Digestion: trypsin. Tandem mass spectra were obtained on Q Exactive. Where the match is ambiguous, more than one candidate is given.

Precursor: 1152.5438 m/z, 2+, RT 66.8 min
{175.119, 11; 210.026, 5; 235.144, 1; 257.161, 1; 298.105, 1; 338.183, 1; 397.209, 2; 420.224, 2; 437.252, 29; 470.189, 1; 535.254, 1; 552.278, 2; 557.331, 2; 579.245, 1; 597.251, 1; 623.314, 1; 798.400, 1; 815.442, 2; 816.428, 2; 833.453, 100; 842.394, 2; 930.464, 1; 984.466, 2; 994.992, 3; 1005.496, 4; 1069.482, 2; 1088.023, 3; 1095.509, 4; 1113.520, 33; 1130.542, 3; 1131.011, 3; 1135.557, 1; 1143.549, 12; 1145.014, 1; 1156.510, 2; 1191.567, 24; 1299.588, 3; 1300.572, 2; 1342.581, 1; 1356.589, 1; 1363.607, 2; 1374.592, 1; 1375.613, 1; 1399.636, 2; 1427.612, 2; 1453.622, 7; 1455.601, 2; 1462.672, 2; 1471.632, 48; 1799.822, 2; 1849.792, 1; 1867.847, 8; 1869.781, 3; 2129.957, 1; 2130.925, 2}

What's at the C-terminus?
It is arginine (R).

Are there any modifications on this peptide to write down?
No modification to report.

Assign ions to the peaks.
{"175.119": "y1", "437.252": "y3", "552.278": "y4", "623.314": "y5", "833.453": "y7", "1005.496": "y9", "1191.567": "y11", "1363.607": "y13", "1462.672": "y14", "994.992": "y19(2+)", "1088.023": "y21(2+)", "842.394": "b8", "1113.520": "b11", "1299.588": "b13", "1356.589": "b14", "1471.632": "b15", "1867.847": "b19", "2129.957": "b21", "257.161": "y2-17", "420.224": "y3-17", "535.254": "y4-17", "815.442": "y7-18", "816.428": "y7-17", "930.464": "y8-18", "298.105": "b3-18", "470.189": "b5-18", "1095.509": "b11-18", "1453.622": "b15-18", "1849.792": "b19-18", "1143.549": "precursor-18(2+)", "397.209": "internal DPLA"}

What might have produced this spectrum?
1. EGEATPTRVGDGEGDPLADYVR (secure)

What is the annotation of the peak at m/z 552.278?
The identity of the m/z 552.278 peak is y4: the last 4 residues (DYVR), charge 1+.